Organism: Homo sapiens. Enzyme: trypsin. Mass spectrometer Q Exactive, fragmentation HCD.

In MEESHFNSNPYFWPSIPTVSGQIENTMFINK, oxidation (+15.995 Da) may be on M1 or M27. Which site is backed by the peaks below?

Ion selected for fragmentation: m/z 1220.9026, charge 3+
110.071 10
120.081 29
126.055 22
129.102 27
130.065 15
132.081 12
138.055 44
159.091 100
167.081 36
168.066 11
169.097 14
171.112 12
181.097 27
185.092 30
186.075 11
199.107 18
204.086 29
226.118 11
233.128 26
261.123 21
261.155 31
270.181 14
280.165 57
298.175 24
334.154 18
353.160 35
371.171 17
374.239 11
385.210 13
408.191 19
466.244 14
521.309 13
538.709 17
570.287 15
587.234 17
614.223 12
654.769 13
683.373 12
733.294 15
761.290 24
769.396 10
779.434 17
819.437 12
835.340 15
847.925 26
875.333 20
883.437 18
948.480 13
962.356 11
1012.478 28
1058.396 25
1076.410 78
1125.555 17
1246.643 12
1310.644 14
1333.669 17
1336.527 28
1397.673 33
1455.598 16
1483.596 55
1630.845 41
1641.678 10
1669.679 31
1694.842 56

The site of modification is M27; the peptide is MEESHFNSNPYFWPSIPTVSGQIENTM(ox)FINK. A fit to b9 at 1076.410, b12 at 1483.596 and y15 at 1694.842 is obtained with M27 and not with M1.

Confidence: 0.99
Interpreted peaks:
ion	m/z
immonium H	110.071
immonium F	120.081
y1-H2O	129.102
immonium W	159.091
internal-PS-H2O	167.081
internal-PT-CO	171.112
internal-PT-H2O	181.097
internal-PS	185.092
internal-PT	199.107
internal-PY-CO	233.128
internal-PY	261.123
y2	261.155
internal-PSI-H2O	280.165
internal-PSI	298.175
internal-FW	334.154
internal-WPS-H2O	353.160
internal-WPS	371.171
y3	374.239
internal-PTVS	385.210
internal-PYF	408.191
y4	521.309
b9++	538.709
internal-PTVSGQ	570.287
b10++	587.234
b5	614.223
b12-H2O++	733.294
b6	761.290
y6	769.396
y7-CH4SO	819.437
b13++	835.340
y15++	847.925
b7	875.333
y7	883.437
y8-CH4SO	948.480
y8	1012.478
b9-H2O	1058.396
b9	1076.410
y9	1125.555
y11-CH4SO	1246.643
y11	1310.644
y12-CH4SO	1333.669
b11	1336.527
y12	1397.673
a12	1455.598
b12	1483.596
y15-CH4SO	1630.845
a13	1641.678
b13	1669.679
y15	1694.842